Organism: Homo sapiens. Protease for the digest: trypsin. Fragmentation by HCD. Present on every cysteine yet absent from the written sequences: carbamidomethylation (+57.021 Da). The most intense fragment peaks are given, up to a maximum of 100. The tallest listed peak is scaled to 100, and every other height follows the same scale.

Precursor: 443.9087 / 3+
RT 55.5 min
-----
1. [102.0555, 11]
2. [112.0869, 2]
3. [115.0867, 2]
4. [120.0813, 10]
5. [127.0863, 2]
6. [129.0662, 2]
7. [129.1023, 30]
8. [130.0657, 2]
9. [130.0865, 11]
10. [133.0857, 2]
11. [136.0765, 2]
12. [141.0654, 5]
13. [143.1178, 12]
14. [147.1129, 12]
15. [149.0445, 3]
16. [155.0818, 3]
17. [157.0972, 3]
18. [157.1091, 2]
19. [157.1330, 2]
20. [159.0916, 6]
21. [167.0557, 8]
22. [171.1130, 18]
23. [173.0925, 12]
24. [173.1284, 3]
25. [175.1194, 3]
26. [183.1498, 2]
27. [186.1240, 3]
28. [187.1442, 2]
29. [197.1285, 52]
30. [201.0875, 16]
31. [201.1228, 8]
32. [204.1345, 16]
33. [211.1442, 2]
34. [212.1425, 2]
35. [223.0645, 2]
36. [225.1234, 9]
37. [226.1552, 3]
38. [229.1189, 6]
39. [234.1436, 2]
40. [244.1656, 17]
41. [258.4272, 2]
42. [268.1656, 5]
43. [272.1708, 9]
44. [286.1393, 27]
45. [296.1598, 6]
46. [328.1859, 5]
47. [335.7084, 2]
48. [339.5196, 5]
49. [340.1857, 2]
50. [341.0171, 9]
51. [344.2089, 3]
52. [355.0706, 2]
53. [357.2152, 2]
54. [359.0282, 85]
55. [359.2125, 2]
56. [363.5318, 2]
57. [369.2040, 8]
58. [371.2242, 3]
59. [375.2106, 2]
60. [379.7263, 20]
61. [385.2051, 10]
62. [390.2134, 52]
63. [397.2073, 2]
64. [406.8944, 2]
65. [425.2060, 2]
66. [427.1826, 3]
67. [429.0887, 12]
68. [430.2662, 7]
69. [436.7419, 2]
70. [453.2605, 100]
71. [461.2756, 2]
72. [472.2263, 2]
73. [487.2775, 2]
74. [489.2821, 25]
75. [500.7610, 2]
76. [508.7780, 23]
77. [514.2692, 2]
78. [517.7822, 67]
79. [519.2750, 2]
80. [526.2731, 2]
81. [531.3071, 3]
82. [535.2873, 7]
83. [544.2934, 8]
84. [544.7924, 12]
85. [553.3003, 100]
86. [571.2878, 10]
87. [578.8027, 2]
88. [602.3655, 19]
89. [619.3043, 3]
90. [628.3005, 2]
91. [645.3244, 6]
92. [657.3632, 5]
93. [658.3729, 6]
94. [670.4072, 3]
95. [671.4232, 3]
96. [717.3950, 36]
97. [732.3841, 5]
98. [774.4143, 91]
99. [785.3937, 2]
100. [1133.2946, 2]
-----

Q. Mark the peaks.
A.
- Imm-E, 102.0555
- Imm-R-NH3, 112.0869
- Imm-F, 120.0813
- y1-H2O, 157.1091
- y1, 175.1194
- a2, 197.1285
- b2, 225.1234
- a3, 268.1656
- y2, 272.1708
- b3, 296.1598
- y5²⁺, 344.2089
- y9³⁺, 369.2040
- y6²⁺, 379.7263
- a4, 397.2073
- y10³⁺, 406.8944
- b4, 425.2060
- y7²⁺, 453.2605
- int(ARMK), 487.2775
- y8-H2O²⁺, 508.7780
- y8²⁺, 517.7822
- y4, 531.3071
- y9-H2O²⁺, 544.2934
- y9-NH3²⁺, 544.7924
- y9²⁺, 553.3003

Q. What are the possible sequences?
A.
  [Gln->pyro-Glu]-QLAEFARMKPR	near certain